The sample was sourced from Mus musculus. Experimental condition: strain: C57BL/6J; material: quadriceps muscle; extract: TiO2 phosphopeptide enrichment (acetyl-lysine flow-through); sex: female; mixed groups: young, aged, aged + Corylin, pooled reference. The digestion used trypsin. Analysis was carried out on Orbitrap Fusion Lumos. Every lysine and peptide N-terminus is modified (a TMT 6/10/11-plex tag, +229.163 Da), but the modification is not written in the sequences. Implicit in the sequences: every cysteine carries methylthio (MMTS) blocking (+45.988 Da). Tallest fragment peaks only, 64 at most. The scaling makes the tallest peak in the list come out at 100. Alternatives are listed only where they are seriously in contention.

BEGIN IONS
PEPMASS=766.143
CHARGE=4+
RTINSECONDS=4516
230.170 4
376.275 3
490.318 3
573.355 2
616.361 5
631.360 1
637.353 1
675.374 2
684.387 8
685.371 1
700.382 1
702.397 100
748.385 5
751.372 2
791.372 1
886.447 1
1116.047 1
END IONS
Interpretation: SGESGGSPGEASILDELKTDLQGEAR
Confidence: toss-up, 60%
Alternatives: none of these, toss-up, 40%
Ion assignments: tag ion (230.170) | b7 (791.372)